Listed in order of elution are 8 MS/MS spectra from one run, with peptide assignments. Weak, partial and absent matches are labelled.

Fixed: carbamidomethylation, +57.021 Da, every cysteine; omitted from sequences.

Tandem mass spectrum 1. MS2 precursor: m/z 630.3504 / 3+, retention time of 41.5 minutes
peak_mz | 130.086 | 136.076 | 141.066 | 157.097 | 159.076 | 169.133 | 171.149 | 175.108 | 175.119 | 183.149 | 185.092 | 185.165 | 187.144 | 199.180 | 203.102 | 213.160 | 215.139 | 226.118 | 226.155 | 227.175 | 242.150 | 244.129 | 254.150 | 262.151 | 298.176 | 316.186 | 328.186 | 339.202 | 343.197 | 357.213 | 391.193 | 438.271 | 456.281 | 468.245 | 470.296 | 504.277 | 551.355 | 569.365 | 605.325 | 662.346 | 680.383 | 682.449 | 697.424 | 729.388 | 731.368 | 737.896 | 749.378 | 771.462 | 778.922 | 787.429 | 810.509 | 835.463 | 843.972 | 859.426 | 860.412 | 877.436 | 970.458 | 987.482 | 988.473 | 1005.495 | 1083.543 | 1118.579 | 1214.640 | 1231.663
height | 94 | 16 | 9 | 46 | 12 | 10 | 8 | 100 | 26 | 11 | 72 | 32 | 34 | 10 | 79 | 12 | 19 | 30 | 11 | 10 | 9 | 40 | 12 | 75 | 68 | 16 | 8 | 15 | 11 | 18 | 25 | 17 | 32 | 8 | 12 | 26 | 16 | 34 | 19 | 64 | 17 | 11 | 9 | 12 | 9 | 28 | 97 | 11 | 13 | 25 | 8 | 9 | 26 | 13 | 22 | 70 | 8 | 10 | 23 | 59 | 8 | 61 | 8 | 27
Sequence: TTLVDKLLQQSGTLESR
Probability: 0.99
Molecular formula: C80H141N23O29
Calculated monoisotopic mass: 1888.0266 Da
Order not fixed by the main ion series: none
Marked peaks: int GT-H2O = 141.066; int GT = 159.076; a2 = 175.108; y1 = 175.119; b2-H2O = 185.092; int LV-CO = 185.165; int TL-CO = 187.144; int LL-CO = 199.180; b2 = 203.102; int LV = 213.160; int TL = 215.139; int LL = 227.175; int LQ = 242.150; y4-NH3 2+ = 244.129; y2 = 262.151; b3-H2O = 298.176; b3 = 316.186; int LVD = 328.186; int VDK = 343.197; int DKL = 357.213; y3 = 391.193; int LVDK = 456.281; int DKLL = 470.296; y4 = 504.277; y5 = 605.325; y6 = 662.346; y12 2+ = 680.383; y13-NH3 2+ = 729.388; y7-H2O = 731.368; y13 2+ = 737.896; y7 = 749.378; b7 = 771.462; y14-NH3 2+ = 778.922; y14 2+ = 787.429; y15-NH3 2+ = 835.463; y15 2+ = 843.972; y8-H2O = 859.426; y8-NH3 = 860.412; y8 = 877.436; y9-H2O = 987.482; y9-NH3 = 988.473; y9 = 1005.495; y10 = 1118.579; y11-NH3 = 1214.640; y11 = 1231.663

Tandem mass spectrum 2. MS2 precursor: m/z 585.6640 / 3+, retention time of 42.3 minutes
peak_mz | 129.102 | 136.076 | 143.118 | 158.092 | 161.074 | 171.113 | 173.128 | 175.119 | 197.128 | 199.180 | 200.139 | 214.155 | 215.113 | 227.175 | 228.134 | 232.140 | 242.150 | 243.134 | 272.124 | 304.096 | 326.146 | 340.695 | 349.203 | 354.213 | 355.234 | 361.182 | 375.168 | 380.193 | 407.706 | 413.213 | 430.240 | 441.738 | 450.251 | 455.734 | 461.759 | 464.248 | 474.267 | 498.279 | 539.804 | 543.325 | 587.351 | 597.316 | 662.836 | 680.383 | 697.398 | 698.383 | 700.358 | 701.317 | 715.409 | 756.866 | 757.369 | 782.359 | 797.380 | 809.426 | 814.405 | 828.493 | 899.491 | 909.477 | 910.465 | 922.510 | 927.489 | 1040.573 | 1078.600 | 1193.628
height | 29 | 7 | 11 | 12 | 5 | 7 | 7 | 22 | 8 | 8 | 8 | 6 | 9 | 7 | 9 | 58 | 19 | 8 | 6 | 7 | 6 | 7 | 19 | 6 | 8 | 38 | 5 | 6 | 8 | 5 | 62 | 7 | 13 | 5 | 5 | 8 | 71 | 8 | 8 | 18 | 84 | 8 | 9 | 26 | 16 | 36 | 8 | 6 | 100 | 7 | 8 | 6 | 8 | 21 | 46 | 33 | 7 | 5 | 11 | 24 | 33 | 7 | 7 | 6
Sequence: IKGNTGENLLQLLEGR
Probability: 0.98
Molecular formula: C75H131N23O25
Calculated monoisotopic mass: 1753.9686 Da
Order not fixed by the main ion series: I1-E7
Marked peaks: y1-NH3 = 158.092; y1 = 175.119; int LL-CO = 199.180; int NL-CO = 200.139; y2-NH3 = 215.113; int LL = 227.175; int NL = 228.134; y2 = 232.140; int LE = 243.134; y6-H2O 2+ = 349.203; int LLQ = 355.234; y3 = 361.182; b8 2+ = 407.706; b9-NH3 2+ = 455.734; b9 2+ = 464.248; y4 = 474.267; y5 = 587.351; y6-H2O = 697.398; y6-NH3 = 698.383; b7 = 700.358; y6 = 715.409; b8-NH3 = 797.380; b8 = 814.405; y7 = 828.493; a9 = 899.491; b9-H2O = 909.477; b9-NH3 = 910.465; b9 = 927.489; b10 = 1040.573
Likely co-fragmented peptide: AGLGMMDGVLEHIPSAR (3+), giving b3 = 242.150; y4 = 430.240; y5 = 543.325; y6 = 680.383; y7 = 809.426; y8 = 922.510; y10 = 1078.600; y11 = 1193.628

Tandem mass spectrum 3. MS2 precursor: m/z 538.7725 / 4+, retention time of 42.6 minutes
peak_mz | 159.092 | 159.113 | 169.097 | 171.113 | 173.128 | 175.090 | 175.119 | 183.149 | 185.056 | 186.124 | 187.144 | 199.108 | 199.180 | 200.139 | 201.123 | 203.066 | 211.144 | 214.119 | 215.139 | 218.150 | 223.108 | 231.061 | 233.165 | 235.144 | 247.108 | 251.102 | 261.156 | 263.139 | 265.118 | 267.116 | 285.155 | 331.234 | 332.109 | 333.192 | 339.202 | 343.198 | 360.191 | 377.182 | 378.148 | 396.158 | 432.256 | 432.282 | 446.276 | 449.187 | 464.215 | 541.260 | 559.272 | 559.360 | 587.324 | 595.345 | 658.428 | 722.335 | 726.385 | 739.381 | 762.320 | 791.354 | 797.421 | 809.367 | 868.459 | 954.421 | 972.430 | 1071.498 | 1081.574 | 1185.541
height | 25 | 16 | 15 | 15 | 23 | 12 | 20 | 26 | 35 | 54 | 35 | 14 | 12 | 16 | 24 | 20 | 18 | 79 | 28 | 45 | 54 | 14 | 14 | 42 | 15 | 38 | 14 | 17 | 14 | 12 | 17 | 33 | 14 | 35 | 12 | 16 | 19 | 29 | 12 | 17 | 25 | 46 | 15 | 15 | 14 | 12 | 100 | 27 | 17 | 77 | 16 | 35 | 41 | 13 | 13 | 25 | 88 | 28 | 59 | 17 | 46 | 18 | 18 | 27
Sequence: KVDTDYSYVNVAAMYTLAK
Probability: 0.99
Molecular formula: C97H150N22O31S
Calculated monoisotopic mass: 2151.0558 Da
Order not fixed by the main ion series: K1-D3, T4-D5, A18-K19
Marked peaks: int VA = 171.113; int VN-CO = 186.124; int TL-CO = 187.144; y2-H2O = 200.139; y2-NH3 = 201.123; b2-NH3 = 211.144; int VN = 214.119; int TL = 215.139; y2 = 218.150; int YS-CO = 223.108; int YV-CO = 235.144; int YT-H2O = 247.108; int YS = 251.102; int YV = 263.139; int YT = 265.118; int NVA = 285.155; y3 = 331.234; int DTD = 332.109; b3 = 343.198; int YVN = 377.182; int MYT-H2O = 378.148; int MYT = 396.158; y4 = 432.282; int SYVN = 464.215; b5-H2O = 541.260; b5 = 559.272; y5 = 595.345; b6 = 722.335; y6 = 726.385; b7-H2O = 791.354; y7 = 797.421; b7 = 809.367; y8 = 868.459; b8-H2O = 954.421; b8 = 972.430; b9 = 1071.498; y10 = 1081.574; b10 = 1185.541

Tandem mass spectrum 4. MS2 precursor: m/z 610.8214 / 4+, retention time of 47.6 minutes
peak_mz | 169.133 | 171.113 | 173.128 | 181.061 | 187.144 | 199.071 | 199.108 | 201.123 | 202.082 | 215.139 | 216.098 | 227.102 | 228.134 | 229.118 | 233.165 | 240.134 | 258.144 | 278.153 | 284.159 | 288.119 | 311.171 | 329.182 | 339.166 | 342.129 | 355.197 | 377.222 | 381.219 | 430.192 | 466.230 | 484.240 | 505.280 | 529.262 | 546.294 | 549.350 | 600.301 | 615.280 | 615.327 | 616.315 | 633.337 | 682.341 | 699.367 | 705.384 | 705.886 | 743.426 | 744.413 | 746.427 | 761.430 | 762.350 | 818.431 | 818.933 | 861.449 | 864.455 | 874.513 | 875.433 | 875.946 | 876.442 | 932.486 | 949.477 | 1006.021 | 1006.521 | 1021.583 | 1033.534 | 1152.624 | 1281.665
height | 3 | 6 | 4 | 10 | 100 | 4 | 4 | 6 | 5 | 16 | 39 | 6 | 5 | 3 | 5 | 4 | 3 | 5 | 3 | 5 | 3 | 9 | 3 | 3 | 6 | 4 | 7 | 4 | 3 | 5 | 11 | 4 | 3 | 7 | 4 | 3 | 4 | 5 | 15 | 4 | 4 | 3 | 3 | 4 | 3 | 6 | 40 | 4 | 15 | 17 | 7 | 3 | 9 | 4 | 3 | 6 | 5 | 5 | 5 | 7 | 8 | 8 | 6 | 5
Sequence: TISQLFDPEKEMFLPDRFVK
Probability: 0.99
Molecular formula: C113H174N26O32S
Calculated monoisotopic mass: 2439.2508 Da
Order not fixed by the main ion series: T1-I2, S3-Q4, P8-E9, P15-D16, R17-K20
Marked peaks: int IS-CO = 173.128; a2 = 187.144; int PE-CO = 199.108; int IS = 201.123; b2 = 215.139; int SQ = 216.098; int PE = 227.102; int EK-H2O = 240.134; int EK = 258.144; b3-H2O = 284.159; int ISQ-H2O = 311.171; int ISQ = 329.182; int DPE = 342.129; int PEK = 355.197; y6 2+ = 381.219; int PEKE = 484.240; y4 = 549.350; int PEKEM = 615.280; int PDRFV = 615.327; y11 2+ = 705.384; y11 2+ isotope = 705.886; y6-H2O = 743.426; y6 = 761.430; int PEKEMF = 762.350; y13 2+ = 818.431; y13 2+ isotope = 818.933; y7 = 874.513; y14 2+ = 875.946; y14 2+ isotope = 876.442; y15 2+ = 949.477; y16 2+ = 1006.021; y16 2+ isotope = 1006.521; y8 = 1021.583; y9 = 1152.624; y10 = 1281.665

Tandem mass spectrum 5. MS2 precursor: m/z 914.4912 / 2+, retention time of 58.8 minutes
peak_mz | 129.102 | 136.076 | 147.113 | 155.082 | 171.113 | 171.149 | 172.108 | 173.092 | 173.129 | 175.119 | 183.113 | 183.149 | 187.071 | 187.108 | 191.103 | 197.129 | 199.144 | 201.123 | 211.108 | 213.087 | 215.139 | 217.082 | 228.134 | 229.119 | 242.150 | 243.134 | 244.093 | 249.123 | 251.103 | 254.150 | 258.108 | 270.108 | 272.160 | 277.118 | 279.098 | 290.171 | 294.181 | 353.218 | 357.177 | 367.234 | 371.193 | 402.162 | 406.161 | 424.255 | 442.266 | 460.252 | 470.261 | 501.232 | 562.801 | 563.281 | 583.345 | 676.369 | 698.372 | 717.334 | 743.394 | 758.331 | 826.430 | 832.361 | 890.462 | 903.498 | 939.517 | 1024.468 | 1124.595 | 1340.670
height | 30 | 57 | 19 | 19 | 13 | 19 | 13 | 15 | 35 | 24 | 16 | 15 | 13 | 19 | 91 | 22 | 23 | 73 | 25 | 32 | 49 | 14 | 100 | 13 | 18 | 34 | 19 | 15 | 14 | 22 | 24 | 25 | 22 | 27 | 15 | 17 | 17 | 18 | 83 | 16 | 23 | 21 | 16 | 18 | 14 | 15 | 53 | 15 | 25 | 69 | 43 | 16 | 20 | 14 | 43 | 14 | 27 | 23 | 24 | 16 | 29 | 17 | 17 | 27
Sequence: VQELLDQLNATDVVVTA
Probability: 0.99
Molecular formula: C79H134N20O29
Calculated monoisotopic mass: 1826.9626 Da
Order not fixed by the main ion series: V1-Q2, N9-A10, T11-D12, T16-A17
Marked peaks: y2-H2O = 173.092; y2 = 191.103; b2-NH3 = 211.108; b2 = 228.134; y3-H2O = 272.160; y3 = 290.171; b3 = 357.177; int QEL = 371.193; int NATD = 402.162; a4 = 442.266; b4 = 470.261; b5 = 583.345; b6 = 698.372; b7 = 826.430; b8 = 939.517; b10 = 1124.595; b12 = 1340.670

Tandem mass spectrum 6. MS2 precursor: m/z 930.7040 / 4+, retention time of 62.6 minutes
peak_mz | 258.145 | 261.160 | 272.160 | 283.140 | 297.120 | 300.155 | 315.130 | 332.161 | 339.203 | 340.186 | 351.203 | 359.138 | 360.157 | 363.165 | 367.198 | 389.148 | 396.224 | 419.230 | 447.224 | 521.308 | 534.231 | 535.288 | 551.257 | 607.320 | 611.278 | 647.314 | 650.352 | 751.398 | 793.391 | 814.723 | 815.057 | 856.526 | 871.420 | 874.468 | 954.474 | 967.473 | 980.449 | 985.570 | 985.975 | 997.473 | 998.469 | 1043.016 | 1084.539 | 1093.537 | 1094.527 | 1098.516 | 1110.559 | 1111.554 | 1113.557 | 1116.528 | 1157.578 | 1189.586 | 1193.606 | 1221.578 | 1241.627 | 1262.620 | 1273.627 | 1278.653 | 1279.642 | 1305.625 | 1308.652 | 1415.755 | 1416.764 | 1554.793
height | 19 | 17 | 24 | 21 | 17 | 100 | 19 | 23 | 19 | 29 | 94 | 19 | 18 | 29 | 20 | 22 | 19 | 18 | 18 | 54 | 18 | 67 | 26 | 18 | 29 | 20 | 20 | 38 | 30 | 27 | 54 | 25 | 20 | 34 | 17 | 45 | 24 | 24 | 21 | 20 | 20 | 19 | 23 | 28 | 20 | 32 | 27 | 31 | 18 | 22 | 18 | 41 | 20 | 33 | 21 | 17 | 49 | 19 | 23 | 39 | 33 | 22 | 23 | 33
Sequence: GELFGPNGPQLPAPNM(ox)LMM(ox)DRIPLMSETEGLFGK
Probability: 0.45
Alternatives: GELFGPNGPQLPAPNM(ox)LM(ox)MDRIPLMSETEGLFGK, probability 0.35
The site of the modification is ambiguous.
Marked peaks (top candidate): y5 2+ = 261.160; a3 = 272.160; int GPQ = 283.140; b3 = 300.155; int PQL = 339.203; y3 = 351.203; int PNM(ox) = 359.138; y7-H2O 2+ = 367.198; int GPQL = 396.224; a4 = 419.230; b4 = 447.224; y5 = 521.308; int PNGPQL = 607.320; y6 = 650.352; y7 = 751.398; y21 3+ = 814.723; y21 3+ isotope = 815.057; y9 = 967.473; b10-NH3 = 980.449; y17 2+ = 985.975; b10 = 997.473; b10 isotope = 998.469; b11-NH3 = 1093.537; y10 = 1098.516; b11 = 1110.559; b11 isotope = 1111.554; y21-CH4SO 2+ = 1189.586; y21 2+ = 1221.578; y23-CH4SO 2+ = 1273.627; b13 = 1278.653; y23 2+ = 1305.625; y12 = 1308.652

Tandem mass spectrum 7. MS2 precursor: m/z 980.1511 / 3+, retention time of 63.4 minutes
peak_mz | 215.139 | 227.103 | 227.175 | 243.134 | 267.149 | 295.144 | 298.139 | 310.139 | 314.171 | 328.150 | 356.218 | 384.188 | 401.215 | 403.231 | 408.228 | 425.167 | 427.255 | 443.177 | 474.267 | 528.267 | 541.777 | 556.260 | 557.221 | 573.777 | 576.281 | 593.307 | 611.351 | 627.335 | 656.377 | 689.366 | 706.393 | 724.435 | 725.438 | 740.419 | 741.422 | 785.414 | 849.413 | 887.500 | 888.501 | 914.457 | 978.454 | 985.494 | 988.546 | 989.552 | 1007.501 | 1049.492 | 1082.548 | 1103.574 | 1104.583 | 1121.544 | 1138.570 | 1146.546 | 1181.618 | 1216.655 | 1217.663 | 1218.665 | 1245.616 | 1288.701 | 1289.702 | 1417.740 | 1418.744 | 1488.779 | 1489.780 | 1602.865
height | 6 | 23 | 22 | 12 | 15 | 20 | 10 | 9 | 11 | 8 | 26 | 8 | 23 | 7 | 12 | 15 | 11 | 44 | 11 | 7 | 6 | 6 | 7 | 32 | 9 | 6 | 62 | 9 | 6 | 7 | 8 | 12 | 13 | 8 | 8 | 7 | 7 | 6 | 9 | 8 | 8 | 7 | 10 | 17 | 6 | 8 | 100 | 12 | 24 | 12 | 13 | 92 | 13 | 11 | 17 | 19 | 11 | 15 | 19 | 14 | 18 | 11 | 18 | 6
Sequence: FFLANLNGFNPETDIVPAEEM(ox)VALDR
Probability: 0.90
Molecular formula: C132H200N32O42S
Calculated monoisotopic mass: 2937.4219 Da
Order not fixed by the main ion series: A4-N5, N7-N10, P11-I15, E20-V22, L24-R26
Marked peaks: a2 = 267.149; b2 = 295.144; int PAE = 298.139; int PET-H2O = 310.139; int PET = 328.150; y3 = 403.231; b3 = 408.228; int PETD = 443.177; y4 = 474.267; y10-CH4SO 2+ = 541.777; int PETDI = 556.260; y10 2+ = 573.777; b5-NH3 = 576.281; b5 = 593.307; y6-CH4SO = 656.377; b6-NH3 = 689.366; b6 = 706.393; y7-CH4SO = 785.414; y7 = 849.413; y8-CH4SO = 914.457; y8 = 978.454; y9-CH4SO = 985.494; b9-NH3 = 1007.501; y9 = 1049.492; y10-CH4SO = 1082.548; b10-NH3 = 1121.544; b10 = 1138.570; y10 = 1146.546; y11-CH4SO = 1181.618; y11 = 1245.616

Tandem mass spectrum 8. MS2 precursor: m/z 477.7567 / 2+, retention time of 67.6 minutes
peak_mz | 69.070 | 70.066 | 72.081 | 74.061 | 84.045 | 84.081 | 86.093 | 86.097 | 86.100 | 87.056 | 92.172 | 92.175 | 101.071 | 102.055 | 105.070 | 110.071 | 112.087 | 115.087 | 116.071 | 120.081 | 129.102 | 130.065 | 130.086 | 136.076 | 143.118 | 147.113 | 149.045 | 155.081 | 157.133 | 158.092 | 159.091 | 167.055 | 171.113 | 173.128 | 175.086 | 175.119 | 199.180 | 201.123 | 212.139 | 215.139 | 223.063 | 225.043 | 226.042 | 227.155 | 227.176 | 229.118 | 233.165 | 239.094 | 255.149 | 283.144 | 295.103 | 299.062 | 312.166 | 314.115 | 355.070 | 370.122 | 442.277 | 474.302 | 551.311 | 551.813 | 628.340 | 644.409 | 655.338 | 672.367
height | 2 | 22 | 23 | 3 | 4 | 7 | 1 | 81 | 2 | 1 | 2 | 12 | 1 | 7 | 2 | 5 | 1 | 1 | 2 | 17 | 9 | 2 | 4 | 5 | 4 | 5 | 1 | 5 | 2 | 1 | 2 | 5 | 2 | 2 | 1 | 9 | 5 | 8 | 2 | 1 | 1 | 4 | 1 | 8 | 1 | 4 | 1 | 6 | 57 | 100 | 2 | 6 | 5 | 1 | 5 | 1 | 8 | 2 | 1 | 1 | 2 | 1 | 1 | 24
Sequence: unidentified

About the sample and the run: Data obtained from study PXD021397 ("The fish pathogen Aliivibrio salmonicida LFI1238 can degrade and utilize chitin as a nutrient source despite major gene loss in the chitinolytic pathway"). The specimen is from Aliivibrio salmonicida LFI1238. The study tests whether the fish pathogen Aliivibrio salmonicida LFI1238 can degrade and use chitin despite gene decay in its chitinolytic pathway. Proteomics was done on cultures grown on beta-chitin as the sole carbon source, split into supernatant, cell pellet and substrate-bound fractions, to detect the chitinase and lytic polysaccharide monooxygenases. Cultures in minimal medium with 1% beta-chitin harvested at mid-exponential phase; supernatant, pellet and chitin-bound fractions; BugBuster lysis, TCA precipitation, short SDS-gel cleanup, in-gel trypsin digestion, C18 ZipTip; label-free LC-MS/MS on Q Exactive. Sample conditions: strain: LFI1238; medium: minimal medium with 1% beta-chitin as sole carbon source; time: mid-exponential phase. Proteins were proteolysed with trypsin. Acquisition details: instrument Q Exactive, fragmentation HCD.